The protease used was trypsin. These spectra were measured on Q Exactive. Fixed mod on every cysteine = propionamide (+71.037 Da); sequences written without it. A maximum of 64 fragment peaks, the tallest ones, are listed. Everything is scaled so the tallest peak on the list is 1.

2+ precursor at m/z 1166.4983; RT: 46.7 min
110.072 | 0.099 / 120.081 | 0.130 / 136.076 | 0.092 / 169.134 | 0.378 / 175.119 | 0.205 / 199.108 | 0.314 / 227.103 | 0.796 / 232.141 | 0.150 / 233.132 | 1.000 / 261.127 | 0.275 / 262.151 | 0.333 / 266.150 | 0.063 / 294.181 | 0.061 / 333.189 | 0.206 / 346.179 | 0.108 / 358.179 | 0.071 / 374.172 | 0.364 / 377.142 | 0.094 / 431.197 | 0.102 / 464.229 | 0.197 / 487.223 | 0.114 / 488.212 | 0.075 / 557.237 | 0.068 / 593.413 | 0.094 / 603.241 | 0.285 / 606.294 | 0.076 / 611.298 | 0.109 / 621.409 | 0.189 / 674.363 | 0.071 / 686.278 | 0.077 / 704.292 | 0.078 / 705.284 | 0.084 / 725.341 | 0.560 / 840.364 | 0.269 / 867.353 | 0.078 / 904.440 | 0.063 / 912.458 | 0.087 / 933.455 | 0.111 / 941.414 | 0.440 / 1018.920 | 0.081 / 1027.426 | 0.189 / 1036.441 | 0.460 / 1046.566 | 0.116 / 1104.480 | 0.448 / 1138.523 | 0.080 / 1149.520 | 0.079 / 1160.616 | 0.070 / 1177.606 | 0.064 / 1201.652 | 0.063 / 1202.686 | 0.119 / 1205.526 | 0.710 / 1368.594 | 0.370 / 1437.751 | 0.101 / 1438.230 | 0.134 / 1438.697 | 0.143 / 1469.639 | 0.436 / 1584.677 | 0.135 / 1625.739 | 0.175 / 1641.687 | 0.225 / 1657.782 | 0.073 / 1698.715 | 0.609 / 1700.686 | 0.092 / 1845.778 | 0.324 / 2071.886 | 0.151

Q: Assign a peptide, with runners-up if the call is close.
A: M[Oxidation]LPEFGGDTYTYTDNFMTGR
Confidence: high

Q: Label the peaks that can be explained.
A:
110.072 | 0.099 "n/a" / 120.081 | 0.130 "imm(F)" / 136.076 | 0.092 "imm(Y)" / 169.134 | 0.378 "n/a" / 175.119 | 0.205 "y1" / 199.108 | 0.314 "int PE-CO" / 227.103 | 0.796 "int PE" / 232.141 | 0.150 "y2" / 233.132 | 1.000 "a2" / 261.127 | 0.275 "b2" / 262.151 | 0.333 "n/a" / 266.150 | 0.063 "n/a" / 294.181 | 0.061 "b3-CH4SO" / 333.189 | 0.206 "y3" / 346.179 | 0.108 "n/a" / 358.179 | 0.071 "b3" / 374.172 | 0.364 "int PEF" / 377.142 | 0.094 "n/a" / 431.197 | 0.102 "n/a" / 464.229 | 0.197 "y4" / 487.223 | 0.114 "b4" / 488.212 | 0.075 "int PEFGG" / 557.237 | 0.068 "n/a" / 593.413 | 0.094 "n/a" / 603.241 | 0.285 "int PEFGGD" / 606.294 | 0.076 "n/a" / 611.298 | 0.109 "y5" / 621.409 | 0.189 "n/a" / 674.363 | 0.071 "n/a" / 686.278 | 0.077 "n/a" / 704.292 | 0.078 "n/a" / 705.284 | 0.084 "n/a" / 725.341 | 0.560 "y6" / 840.364 | 0.269 "y7" / 867.353 | 0.078 "n/a" / 904.440 | 0.063 "n/a" / 912.458 | 0.087 "n/a" / 933.455 | 0.111 "n/a" / 941.414 | 0.440 "y8" / 1018.920 | 0.081 "n/a" / 1027.426 | 0.189 "y18-H2O(2+)" / 1036.441 | 0.460 "y18(2+)" / 1046.566 | 0.116 "n/a" / 1104.480 | 0.448 "y9" / 1138.523 | 0.080 "n/a" / 1149.520 | 0.079 "n/a" / 1160.616 | 0.070 "n/a" / 1177.606 | 0.064 "n/a" / 1201.652 | 0.063 "n/a" / 1202.686 | 0.119 "n/a" / 1205.526 | 0.710 "y10" / 1368.594 | 0.370 "y11" / 1437.751 | 0.101 "n/a" / 1438.230 | 0.134 "n/a" / 1438.697 | 0.143 "n/a" / 1469.639 | 0.436 "y12" / 1584.677 | 0.135 "y13" / 1625.739 | 0.175 "n/a" / 1641.687 | 0.225 "y14" / 1657.782 | 0.073 "n/a" / 1698.715 | 0.609 "y15" / 1700.686 | 0.092 "n/a" / 1845.778 | 0.324 "y16" / 2071.886 | 0.151 "y18"